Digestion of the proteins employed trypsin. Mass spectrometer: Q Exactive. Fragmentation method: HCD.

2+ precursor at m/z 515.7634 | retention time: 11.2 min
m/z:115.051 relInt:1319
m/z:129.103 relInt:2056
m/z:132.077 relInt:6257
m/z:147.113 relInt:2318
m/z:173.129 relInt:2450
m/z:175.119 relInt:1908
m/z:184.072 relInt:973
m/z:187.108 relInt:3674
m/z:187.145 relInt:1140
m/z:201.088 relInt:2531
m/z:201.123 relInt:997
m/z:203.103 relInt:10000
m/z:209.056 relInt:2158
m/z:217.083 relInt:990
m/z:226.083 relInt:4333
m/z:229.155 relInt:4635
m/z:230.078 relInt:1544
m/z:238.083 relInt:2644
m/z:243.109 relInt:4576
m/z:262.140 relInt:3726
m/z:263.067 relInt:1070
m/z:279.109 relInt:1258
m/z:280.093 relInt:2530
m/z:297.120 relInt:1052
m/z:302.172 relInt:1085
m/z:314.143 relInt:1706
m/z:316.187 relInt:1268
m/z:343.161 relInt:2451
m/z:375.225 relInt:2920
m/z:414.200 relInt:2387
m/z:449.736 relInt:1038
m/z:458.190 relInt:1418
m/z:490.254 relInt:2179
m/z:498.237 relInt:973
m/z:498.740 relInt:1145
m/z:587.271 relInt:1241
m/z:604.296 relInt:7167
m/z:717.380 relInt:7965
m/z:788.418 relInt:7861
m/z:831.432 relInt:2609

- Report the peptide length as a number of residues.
  9 residues.

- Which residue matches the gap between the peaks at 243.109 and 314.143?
  The two peaks differ by 71.034; this matches alanine (A), residue mass 71.037.

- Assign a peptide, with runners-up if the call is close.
  NQAINDLDK
Est. probability: 99%

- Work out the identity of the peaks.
    129.103 y1-H2O
  147.113 y1
  226.083 b2-NH3
  230.078 internal ND
  243.109 b2
  262.140 y2
  297.120 b3-NH3
  314.143 b3
  343.161 internal IND
  375.225 y3
  414.200 internal AIND
  449.736 y8-H2O^2
  458.190 internal NDLD
  490.254 y4
  587.271 y5-NH3
  604.296 y5
  717.380 y6
  788.418 y7

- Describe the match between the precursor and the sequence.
  Theoretical m/z 515.7618; mass error +3.1 ppm.

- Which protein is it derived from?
  DNA-directed RNA polymerases II, IV and V subunit 11 (NRPB11, Q38859), residues 88 to 96.

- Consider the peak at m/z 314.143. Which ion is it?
  The identity of the m/z 314.143 peak is b3: the first 3 residues (NQA), charge 1+.